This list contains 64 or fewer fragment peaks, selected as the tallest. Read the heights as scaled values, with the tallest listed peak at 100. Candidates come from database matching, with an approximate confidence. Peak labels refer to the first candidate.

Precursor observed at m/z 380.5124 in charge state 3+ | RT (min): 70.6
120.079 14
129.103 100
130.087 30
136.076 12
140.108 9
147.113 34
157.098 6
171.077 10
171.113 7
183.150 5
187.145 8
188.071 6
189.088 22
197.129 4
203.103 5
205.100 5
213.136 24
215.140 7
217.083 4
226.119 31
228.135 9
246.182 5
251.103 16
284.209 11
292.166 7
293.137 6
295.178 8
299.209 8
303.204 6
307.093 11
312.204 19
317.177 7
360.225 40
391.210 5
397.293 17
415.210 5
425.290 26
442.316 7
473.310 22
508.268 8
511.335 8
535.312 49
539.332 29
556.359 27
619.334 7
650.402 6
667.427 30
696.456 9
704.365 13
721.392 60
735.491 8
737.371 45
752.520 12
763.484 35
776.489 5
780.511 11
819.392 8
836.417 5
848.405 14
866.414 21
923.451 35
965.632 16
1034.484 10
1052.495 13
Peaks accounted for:
m/z 205.100: y1 +W
m/z 508.268: y3 +FR
m/z 721.392: y5 +GR
m/z 836.417: y6 +D
m/z 923.451: y7 +S
m/z 1052.495: y8 +E
m/z 217.083: b2 +SE
m/z 704.365: y5-NH3
m/z 819.392: y6-NH3
m/z 1034.484: y8-H2O
m/z 189.088: a2
m/z 120.079: immonium F
Top candidate: SESDGRFRW (99%)
Elemental formula: C49H70N16O16
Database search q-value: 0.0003
Source protein: C-type mannose receptor 2 (MRC2, Q9UBG0)
Protein positions: 894-902
Taxon: Homo sapiens
Precursor neutral mass: 1138.515 Da
Order taken from the database: G5-R6, F7-R8

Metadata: The biological source of the sample is Homo sapiens. Conditions of this sample: material: lung tumor tissue; clinical group: non-small cell lung carcinoma; extract: MHC class I immunoprecipitation (W6/32), eluted peptides. Peptides analyzed as is, no protease digest. The instrument in this experiment was orbitrap.